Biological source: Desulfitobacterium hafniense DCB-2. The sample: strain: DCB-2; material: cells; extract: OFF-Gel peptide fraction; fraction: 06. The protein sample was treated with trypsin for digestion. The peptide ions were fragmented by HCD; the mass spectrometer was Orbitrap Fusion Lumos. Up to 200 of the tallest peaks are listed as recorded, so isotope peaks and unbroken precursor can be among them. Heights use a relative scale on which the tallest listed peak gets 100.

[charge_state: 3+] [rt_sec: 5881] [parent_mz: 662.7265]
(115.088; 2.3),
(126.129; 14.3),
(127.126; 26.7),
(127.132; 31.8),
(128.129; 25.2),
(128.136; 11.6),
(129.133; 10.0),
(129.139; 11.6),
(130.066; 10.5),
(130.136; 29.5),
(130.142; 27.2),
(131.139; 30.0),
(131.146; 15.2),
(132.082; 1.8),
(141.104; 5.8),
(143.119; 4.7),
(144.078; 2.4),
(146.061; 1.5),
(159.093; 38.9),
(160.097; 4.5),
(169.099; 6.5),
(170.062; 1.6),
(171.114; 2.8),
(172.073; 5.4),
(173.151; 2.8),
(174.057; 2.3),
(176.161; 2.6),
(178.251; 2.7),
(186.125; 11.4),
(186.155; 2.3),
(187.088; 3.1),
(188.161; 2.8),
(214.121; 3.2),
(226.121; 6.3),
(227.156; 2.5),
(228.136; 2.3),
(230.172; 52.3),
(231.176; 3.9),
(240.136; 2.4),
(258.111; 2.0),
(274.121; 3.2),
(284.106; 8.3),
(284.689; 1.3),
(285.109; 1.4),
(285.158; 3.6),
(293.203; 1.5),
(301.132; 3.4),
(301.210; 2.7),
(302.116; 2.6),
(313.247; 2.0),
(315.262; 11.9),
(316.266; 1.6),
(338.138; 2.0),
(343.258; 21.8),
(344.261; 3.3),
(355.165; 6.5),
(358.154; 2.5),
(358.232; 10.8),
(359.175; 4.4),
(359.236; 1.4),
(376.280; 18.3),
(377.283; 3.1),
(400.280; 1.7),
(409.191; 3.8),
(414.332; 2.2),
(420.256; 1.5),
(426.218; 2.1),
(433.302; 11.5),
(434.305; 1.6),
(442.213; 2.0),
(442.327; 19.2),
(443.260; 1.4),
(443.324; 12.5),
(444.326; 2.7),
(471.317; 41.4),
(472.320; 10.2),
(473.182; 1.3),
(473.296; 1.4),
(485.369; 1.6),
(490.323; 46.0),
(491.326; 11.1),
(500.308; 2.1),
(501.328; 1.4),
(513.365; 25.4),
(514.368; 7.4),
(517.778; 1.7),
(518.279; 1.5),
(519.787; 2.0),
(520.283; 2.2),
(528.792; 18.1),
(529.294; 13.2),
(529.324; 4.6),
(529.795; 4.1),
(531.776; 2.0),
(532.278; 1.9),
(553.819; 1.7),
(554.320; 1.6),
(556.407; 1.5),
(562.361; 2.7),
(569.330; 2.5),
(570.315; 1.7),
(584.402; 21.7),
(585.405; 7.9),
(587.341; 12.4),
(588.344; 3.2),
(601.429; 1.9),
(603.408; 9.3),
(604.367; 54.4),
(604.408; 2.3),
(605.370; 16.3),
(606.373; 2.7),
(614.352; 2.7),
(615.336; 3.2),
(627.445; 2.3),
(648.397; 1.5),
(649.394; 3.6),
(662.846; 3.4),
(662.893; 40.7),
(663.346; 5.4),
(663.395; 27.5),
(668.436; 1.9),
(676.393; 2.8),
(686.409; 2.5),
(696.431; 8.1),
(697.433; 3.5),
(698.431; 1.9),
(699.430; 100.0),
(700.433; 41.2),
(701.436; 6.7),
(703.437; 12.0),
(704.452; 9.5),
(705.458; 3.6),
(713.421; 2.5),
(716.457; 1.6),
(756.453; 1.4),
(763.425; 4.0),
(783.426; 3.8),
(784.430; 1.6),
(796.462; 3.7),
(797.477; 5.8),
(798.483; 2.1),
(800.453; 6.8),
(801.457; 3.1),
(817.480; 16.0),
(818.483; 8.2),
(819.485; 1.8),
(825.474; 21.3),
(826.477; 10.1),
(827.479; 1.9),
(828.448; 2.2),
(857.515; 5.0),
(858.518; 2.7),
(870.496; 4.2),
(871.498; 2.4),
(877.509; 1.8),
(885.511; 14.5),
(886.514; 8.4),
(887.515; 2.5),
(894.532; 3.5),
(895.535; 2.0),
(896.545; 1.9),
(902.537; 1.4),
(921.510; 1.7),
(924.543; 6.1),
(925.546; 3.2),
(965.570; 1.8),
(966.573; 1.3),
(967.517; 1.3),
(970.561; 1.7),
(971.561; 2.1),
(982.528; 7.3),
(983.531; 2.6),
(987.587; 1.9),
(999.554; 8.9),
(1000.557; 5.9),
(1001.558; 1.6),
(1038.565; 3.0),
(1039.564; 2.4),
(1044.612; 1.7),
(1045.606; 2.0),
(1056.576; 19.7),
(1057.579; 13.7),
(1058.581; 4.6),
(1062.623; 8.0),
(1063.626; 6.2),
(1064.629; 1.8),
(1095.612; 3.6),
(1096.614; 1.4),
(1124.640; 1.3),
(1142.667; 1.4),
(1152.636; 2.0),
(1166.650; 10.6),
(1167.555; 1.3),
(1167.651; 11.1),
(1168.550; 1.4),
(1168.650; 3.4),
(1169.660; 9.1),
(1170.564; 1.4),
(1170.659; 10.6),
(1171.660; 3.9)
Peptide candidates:
1) [+229.1629]-AGIPQEVPAW[+3.9949]TLNK[+229.1629], probability 0.90
Modified residues: a TMT 6/10/11-plex tag on the N-terminus, oxidation to kynurenine on W10 and a TMT 6/10/11-plex tag on K14 | Chemical formula: C85[13C]8H150N20[15N]2O25 | Calculated monoisotopic mass: 1985.1352 Da | Error: +11.3 ppm | Bonds covered: 12 of 13 | From protein: Acetyl-CoA acetyltransferase (Dhaf_2857, B8FXG1) | Taxon: Desulfitobacterium hafniense | Order not shown by the fragments: P4-Q5
Peak annotations: y(1) (376.28), y(2) (490.32), y(3) (603.41), y(4) (704.45), y(5) (894.53), y(6) (965.57), y(7) (1062.62), b(1) (301.21), b(2) (358.23), b(3) (471.32), b(5) (696.43), b(6) (825.47), b(7) (924.54), y(2)-NH3 (473.30), y(5)-NH3 (877.51), y(7)-H2O (1044.61), y(7)-NH3 (1045.61), a(3) (443.32), a(5) (668.44), a(6) (797.48), a(7) (896.55), int PQE (355.17), int PAW[+3.9949] (359.18), W immonium (159.09), whole tag (230.17), tag reporter (126.13), tag reporter (127.13), tag reporter (127.13), tag reporter (128.13), tag reporter (128.14), tag reporter (129.13), tag reporter (129.14), tag reporter (130.14), tag reporter (130.14), tag reporter (131.14), tag reporter (131.15), W immonium M+1 (160.10), whole tag M+1 (231.18), b(2) M+1 (359.24), y(1) M+1 (377.28), a(3) M+1 (444.33), b(3) M+1 (472.32), y(2) M+1 (491.33), y(3) M+1 (604.41), b(5) M+1 (697.43), b(5) M+2 (698.43), y(4) M+1 (705.46), a(6) M+1 (798.48), b(6) M+1 (826.48), b(6) M+2 (827.48), y(5) M+1 (895.54), b(7) M+1 (925.55), y(6) M+1 (966.57), y(7) M+1 (1063.63), y(7) M+2 (1064.63)